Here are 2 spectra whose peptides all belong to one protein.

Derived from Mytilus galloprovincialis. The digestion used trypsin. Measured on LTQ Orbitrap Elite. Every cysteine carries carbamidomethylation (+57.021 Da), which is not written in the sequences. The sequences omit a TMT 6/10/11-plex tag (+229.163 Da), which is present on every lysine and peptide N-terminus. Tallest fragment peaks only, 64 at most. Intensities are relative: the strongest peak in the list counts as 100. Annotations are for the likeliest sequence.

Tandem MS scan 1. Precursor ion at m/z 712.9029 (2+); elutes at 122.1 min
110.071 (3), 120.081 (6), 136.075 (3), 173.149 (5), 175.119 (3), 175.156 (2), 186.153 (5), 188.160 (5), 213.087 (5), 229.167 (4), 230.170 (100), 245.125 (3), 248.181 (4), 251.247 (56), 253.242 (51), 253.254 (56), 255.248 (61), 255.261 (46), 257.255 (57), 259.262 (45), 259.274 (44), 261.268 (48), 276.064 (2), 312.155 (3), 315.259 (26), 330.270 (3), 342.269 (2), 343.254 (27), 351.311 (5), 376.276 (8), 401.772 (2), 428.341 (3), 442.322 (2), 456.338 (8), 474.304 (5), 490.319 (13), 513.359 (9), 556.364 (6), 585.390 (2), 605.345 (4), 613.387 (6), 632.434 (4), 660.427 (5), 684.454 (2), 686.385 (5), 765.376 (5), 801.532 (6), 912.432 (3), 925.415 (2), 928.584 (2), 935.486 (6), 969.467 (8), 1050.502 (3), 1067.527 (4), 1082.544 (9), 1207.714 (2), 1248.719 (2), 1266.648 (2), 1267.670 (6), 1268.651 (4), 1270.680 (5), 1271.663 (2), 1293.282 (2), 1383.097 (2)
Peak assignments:
- 230.170: cleaved tag
- 343.254: b1
- 315.259: a1
- 490.319: y2
- 1082.544: y7
- 513.359: b3
- 376.276: y1
- 969.467: y6
- 456.338: b2
- 935.486: b6
- 120.081: imm(F)
- 765.376: y4
- 660.427: b4
- 632.434: a4
- 605.345: y3
- 428.341: a2
What it could be: {"ILGFCDNK": 0.99}

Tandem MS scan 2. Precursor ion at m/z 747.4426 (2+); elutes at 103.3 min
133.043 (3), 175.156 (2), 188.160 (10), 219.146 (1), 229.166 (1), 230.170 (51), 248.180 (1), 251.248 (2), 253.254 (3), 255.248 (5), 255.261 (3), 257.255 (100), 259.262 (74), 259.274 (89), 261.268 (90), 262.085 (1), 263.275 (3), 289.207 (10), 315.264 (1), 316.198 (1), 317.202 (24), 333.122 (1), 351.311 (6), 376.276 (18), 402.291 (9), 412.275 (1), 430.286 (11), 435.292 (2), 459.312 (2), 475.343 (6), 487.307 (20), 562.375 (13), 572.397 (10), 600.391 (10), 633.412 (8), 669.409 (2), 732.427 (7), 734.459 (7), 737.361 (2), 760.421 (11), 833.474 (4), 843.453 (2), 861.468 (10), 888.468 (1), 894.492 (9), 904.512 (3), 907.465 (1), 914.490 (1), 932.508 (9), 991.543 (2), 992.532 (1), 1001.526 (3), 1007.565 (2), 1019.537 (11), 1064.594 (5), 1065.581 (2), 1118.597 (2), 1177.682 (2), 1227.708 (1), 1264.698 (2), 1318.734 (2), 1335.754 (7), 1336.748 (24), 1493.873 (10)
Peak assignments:
- 230.170: cleaved tag
- 317.202: b1
- 487.307: b3
- 376.276: y1
- 562.375: y3
- 1019.537: b8
- 430.286: b2
- 760.421: b5
- 289.207: a1
- 861.468: b6
- 600.391: b4
- 1493.873: parent
- 572.397: a4
- 932.508: b7
- 402.291: a2
- 894.492: y6
- 633.412: y4
- 734.459: y5
- 732.427: a5
- 475.343: y2
- 1064.594: y8
- 833.474: a6
- 904.512: a7
- 1001.526: b8-H2O
- 133.043: imm(C(cam))
- 1177.682: y9
- 1007.565: y7
- 991.543: a8
- 843.453: b6-H2O
- 459.312: a3
- 1118.597: b9
- 412.275: b2-H2O
- 914.490: b7-H2O
- 333.122: int CTA
What it could be: {"SLGLCTASVK": 0.99}

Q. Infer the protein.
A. Saposin (MGAL_10B011361, A0A8B6D0W8).

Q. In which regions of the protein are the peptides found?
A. ILGFCDNK (234-241), SLGLCTASVK (639-648).

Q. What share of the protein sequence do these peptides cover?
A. 18 of 808 residues, which is 2%.